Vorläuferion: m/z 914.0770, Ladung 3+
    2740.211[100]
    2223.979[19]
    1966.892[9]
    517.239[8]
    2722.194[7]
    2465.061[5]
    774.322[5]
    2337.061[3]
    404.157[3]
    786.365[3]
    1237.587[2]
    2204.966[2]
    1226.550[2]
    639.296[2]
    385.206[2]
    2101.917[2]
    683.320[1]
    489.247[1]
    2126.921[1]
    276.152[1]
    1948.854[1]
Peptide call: C[+57.0215]KDLPC[+57.0215]PGTC[+57.0215]SVQGGSHIFTFDEK
Confidence: highly likely, 90%
Chemical formula: C116H178N32O39S3 | Share of listed intensity explained: 94% | Cleavages seen: 10 of 23 | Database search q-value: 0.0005 | Protein match: Mucin-2 (Muc5b, E9Q5I3) | Protein's organism: Mus musculus
Peak assignments:
m/z 2740.211: p
m/z 2223.979: y20
m/z 1966.892: y18
m/z 517.239: b4
m/z 2465.061: b22
m/z 774.322: b6
m/z 2337.061: y21
m/z 404.157: b3
m/z 786.365: y6
m/z 1237.587: y11
m/z 1226.550: y22++
m/z 639.296: y5
m/z 2101.917: b19
m/z 683.320: y12++
m/z 489.247: a4
m/z 2126.921: y19
m/z 276.152: y2
m/z 1948.854: y18-H2O

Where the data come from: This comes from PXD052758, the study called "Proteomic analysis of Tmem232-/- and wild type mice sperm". The sample was obtained from Mus musculus. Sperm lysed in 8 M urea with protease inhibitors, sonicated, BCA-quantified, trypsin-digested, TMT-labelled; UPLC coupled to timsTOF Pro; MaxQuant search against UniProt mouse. Recorded for this sample: material: sperm from caudal epididymis; time: 8 weeks old; multiplexed genotypes: Tmem232 knockout and wild type. The digesting enzyme was trypsin. Instrument of acquisition: timsTOF Pro. Charge deconvolution was applied to those fragments whose charge was readable.